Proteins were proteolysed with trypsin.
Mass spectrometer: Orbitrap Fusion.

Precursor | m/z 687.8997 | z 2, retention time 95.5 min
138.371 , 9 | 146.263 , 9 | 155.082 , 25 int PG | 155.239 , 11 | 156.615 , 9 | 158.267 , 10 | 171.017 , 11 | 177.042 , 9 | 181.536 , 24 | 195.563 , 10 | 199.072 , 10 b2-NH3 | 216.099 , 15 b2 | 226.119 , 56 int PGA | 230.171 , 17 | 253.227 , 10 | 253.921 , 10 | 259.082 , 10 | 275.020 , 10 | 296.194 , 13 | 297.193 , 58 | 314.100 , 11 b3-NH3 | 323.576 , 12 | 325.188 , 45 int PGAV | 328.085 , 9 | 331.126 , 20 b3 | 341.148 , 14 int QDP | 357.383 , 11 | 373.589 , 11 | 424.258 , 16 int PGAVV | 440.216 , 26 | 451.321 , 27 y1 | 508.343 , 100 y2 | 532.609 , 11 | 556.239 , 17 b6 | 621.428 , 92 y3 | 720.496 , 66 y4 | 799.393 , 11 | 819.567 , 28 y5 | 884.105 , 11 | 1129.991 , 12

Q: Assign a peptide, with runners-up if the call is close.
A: SQDPGAVVLGK(+304.21) (prob. 0.99)

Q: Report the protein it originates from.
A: Phospholipid-transporting ATPase IA (Atp8a1, P70704), residues 1091 to 1101.

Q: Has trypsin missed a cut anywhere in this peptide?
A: No missed cleavages.